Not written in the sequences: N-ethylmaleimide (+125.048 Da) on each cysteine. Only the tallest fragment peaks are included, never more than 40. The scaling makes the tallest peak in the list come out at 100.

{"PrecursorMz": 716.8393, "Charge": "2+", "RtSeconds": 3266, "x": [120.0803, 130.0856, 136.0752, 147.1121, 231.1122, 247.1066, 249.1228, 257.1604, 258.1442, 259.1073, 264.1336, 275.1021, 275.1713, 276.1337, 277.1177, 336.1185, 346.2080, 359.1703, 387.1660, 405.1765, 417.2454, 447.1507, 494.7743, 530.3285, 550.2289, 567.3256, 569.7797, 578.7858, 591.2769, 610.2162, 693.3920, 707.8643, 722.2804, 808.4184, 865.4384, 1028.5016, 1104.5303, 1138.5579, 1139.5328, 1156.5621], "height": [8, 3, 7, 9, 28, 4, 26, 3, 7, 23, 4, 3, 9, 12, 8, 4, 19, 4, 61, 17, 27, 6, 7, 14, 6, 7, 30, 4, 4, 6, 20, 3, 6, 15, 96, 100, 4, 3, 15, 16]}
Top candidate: EFQYGDYLAAQK
Match probability: 0.99
PTMs: none; Mass error: -2.1 ppm; Cleavages seen: 10 of 11; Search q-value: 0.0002; Precursor neutral mass: 1431.664 Da; Peptide ends: one end was not made by the enzyme
Ion assignments: 1028.5016 is y9 | 865.4384 is y8 | 387.1660 is b3-H2O | 569.7797 is y10-H2O²⁺ | 417.2454 is y4 | 249.1228 is a2 | 259.1073 is b2-H2O | 693.3920 is y6 | 346.2080 is y3 | 405.1765 is b3 | 1156.5621 is y10 | 1139.5328 is y10-NH3 | 808.4184 is y7 | 530.3285 is y5 | 276.1337 is internal FQ | 275.1713 is y2 | 147.1121 is y1 | 277.1177 is b2 | 120.0803 is imm F | 136.0752 is imm Y | 258.1442 is y2-NH3 | 722.2804 is b6-H2O | 550.2289 is b4-H2O | 578.7858 is y10²⁺ | 336.1185 is internal YGD | 257.1604 is y2-H2O | 1138.5579 is y10-H2O | 130.0856 is y1-NH3

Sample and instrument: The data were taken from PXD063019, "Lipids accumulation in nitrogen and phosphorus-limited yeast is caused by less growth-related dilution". Species listed for the study: Yarrowia lipolytica and Rhodotorula toruloides. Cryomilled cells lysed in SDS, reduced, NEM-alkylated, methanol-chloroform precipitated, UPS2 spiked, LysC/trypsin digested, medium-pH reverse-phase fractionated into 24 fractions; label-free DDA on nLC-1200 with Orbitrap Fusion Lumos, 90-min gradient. Conditions of this sample: strain: IFO0880; material: cells; method: label-free data-dependent acquisition, Orbitrap Fusion Lumos. Enzymatic digestion was performed using trypsin. Dissociation method: HCD.